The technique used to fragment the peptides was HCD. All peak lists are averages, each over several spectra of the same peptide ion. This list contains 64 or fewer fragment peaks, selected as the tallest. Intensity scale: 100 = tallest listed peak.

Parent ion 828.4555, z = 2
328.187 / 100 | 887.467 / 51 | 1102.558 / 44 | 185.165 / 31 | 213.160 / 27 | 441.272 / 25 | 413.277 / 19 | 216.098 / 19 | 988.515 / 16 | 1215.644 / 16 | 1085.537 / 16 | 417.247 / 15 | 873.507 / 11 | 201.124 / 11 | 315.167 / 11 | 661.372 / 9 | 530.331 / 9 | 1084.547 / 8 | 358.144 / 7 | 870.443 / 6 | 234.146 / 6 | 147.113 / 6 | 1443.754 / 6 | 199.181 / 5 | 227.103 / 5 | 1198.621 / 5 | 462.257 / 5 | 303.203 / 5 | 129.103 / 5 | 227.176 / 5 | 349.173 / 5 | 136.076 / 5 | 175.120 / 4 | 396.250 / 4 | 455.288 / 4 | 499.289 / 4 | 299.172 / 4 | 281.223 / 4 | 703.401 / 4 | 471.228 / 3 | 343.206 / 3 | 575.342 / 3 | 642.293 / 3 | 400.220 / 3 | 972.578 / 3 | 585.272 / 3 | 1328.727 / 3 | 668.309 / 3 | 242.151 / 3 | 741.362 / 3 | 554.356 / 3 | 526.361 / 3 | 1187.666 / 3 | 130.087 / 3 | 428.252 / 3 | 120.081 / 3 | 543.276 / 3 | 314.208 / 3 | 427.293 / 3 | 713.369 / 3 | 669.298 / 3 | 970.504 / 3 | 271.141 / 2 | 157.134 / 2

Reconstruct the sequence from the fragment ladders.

Neutral precursor mass: 1654.896 Da, from m/z 828.4555 at charge 2+.

y series, reading in from the C-terminus, initial value water plus a proton (19.018):
y1 147.113: +128.095 = K
y 303.203: +156.090 = a gap that could be R, or G + V
y 417.247: +114.044 = N
y 530.331: +113.084 = L/I
y 661.372: +131.041 = M
y 887.467: +226.095 = a gap that could be E + P
y 988.515: +101.048 = T
y 1102.558: +114.043 = N
y 1215.644: +113.086 = L/I
y 1328.727: +113.083 = L/I
y 1443.754: +115.027 = D
Whole peptide (MH+) minus the last y ion: 212.15 = a gap that could be L/I + V

The b series is read from the N-terminus and starts from a proton (1.007):
b2 213.160: +212.153 = a gap that could be L/I + V
b3 328.187: +115.027 = D
b4 441.272: +113.085 = L/I
b5 554.356: +113.084 = L/I

Partial sequence: [212.153]DLLNT[226.095]MLN[156.090]K. Mass does not tell L from I, so L stands for either.

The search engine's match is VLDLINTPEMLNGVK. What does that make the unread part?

212.153 Da is VL, whose residues add up to 212.152.
226.095 Da is PE, whose residues add up to 226.095.
156.090 Da is GV, whose residues add up to 156.090.
Its calculated mass is 1654.896 Da, and the precursor gives 1654.896.

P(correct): 0.99
Interpreted peaks: 129.103 -> y(1)-H2O; 130.087 -> y(1)-NH3; 147.113 -> y(1); 185.165 -> a(2); 199.181 -> internal LI-CO; 213.160 -> b(2); 216.098 -> internal NT; 227.103 -> internal PE; 227.176 -> internal LI; 271.141 -> internal NGV; 303.203 -> y(3); 328.187 -> b(3); 358.144 -> internal PEM; 400.220 -> y(4)-NH3; 413.277 -> a(4); 417.247 -> y(4); 441.272 -> b(4); 455.288 -> internal LDLI; 471.228 -> internal PEML; 526.361 -> a(5); 530.331 -> y(5); 543.276 -> y(10)-NH3^2; 554.356 -> b(5); 585.272 -> internal PEMLN; 642.293 -> internal PEMLNG; 661.372 -> y(6); 713.369 -> y(13)-H2O^2; 870.443 -> y(8)-NH3; 887.467 -> y(8); 970.504 -> y(9)-H2O; 988.515 -> y(9); 1084.547 -> y(10)-H2O; 1085.537 -> y(10)-NH3; 1102.558 -> y(10); 1198.621 -> y(11)-NH3; 1215.644 -> y(11); 1328.727 -> y(12); 1443.754 -> y(13)